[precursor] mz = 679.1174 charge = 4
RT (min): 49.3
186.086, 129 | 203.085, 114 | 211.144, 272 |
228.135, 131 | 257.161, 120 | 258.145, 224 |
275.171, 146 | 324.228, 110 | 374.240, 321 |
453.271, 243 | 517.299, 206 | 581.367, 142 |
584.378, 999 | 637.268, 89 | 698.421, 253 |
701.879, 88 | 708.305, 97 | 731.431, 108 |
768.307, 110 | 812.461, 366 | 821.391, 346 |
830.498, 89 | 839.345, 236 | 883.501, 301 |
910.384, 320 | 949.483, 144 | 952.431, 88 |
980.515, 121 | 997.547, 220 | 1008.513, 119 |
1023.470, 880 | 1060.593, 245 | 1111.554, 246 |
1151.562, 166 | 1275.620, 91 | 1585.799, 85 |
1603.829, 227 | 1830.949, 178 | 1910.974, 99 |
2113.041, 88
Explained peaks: y2 +QK (275.171), y3 +V (374.240), y5 +PI (584.378), y6 +N (698.421), y7 +N (812.461), y8 +A (883.501), y9 +N (997.547), b2 +AM (203.085), b7 (768.307), b8 +A (839.345), b9 +A (910.384), b10 +I (1023.470), b11 +K (1151.562), b15 (1603.829), b17 +IN (1830.949), b19^2+ +AN (1008.513), y2-H2O (257.161), y2-NH3 (258.145), y9-NH3 (980.515), b15-H2O (1585.799), b20-NH3 (2113.041), int(PI) (211.144), int(IN) (228.135), int(PIL) (324.228), int(PILE) (453.271)
Possible identities:
* AMGQENHAAIKPILEINANNPIVQK [confident]
PTMs: none; Formula: C118H197N35O36S; Error: +0.9 ppm; Explained intensity: 74%; Cleavages seen: 14 of 24; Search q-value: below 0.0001; Protein: Chaperone protein HtpG (htpG, A0AAE6M825); Neutral mass: 2712.440 Da; Stretches of unproven order: A1-M2, G3-H7, P12-E15, P21-I22, Q24-K25
Probable second peptide in the scan: NALTEVTIPSSVK, charge 2, m/z 679.88; its peaks: b2 (186.086), y5 (517.299), y7 (731.431), y8 (830.498), y10 (1060.593)

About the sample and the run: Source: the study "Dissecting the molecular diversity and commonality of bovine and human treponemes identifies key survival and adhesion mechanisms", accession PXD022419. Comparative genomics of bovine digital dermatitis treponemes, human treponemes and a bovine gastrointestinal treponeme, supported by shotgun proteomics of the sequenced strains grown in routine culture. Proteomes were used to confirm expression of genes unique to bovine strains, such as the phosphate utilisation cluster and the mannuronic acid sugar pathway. Conditions of this sample: organism: Treponema phagedenis; material: cell pellet. Enzymatic digestion was performed using trypsin. MS/MS acquired on Q Exactive.